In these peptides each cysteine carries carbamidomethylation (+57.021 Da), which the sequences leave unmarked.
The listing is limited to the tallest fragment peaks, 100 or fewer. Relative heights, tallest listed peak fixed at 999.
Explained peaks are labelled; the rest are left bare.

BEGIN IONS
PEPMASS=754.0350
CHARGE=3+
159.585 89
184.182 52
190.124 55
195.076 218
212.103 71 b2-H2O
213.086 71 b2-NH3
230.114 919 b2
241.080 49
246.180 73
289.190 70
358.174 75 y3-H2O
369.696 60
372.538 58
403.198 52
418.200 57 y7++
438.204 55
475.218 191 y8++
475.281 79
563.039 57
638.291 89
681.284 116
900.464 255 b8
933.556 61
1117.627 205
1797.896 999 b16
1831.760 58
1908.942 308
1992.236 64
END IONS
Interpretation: TQATERVNSQPVNEKDSNDK (0.90)
Molecular formula: C90H150N30O38
Calculated monoisotopic mass: 2259.0727 Da
Precursor mass error: +4.6 ppm
Matched intensity: 59%
Bonds covered: 5 of 19
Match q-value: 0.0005
Organism: Homo sapiens
Measured neutral mass: 2259.083 Da

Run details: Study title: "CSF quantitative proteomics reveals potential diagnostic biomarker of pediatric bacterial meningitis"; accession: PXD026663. Taxon: Homo sapiens. The sample: material: cerebrospinal fluid. Proteolysis was carried out with trypsin. Note that the instrument was Q Exactive. Note that fragments of known charge are reported as if singly charged.